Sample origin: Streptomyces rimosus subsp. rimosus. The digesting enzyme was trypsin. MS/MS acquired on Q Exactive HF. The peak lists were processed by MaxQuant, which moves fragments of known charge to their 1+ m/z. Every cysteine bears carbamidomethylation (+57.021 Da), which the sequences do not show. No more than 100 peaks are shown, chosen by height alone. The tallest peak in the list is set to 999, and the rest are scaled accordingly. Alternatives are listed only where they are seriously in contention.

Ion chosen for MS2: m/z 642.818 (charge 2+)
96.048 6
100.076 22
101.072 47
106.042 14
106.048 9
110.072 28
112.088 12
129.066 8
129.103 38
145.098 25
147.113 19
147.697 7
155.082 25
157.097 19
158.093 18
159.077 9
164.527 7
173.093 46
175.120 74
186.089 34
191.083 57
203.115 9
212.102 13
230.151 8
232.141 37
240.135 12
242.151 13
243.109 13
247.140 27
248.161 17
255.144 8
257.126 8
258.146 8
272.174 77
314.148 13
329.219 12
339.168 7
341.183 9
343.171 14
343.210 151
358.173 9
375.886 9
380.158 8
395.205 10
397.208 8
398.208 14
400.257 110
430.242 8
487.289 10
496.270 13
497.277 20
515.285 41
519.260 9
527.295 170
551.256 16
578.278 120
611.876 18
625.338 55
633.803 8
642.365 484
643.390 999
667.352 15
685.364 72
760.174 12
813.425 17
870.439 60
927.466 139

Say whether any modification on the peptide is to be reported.
No, there is none to report.

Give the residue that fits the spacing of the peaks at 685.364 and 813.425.
The spacing of 128.061 matches glutamine (Q), whose residue mass is 128.059.

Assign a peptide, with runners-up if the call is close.
ATGQGGQGTPGTPR [99%]

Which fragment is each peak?
Q immonium 101.072, R-NH3 immonium 112.088, a2 145.098, b2-H2O 155.082, y1-NH3 158.093, internal-TG 159.077, b2 173.093, y1 175.120, internal-GQ 186.089, b3-H2O 212.102, internal-GQG 243.109, y2-NH3 255.144, y2 272.174, b4 358.173, y8-H2O++ 398.208, y4 430.242, y11-H2O++ 519.260, y5 527.295, y7-H2O 667.352, y7 685.364, y8 813.425, y9 870.439, y10 927.466

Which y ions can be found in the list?
y1, y2, y4, y5, y7, y8, y9 and y10.

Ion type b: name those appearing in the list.
b2 and b4.

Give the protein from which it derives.
N-acetylglucosamine repressor (nagC6, A0ABY3Z6H9), residues 2 to 15.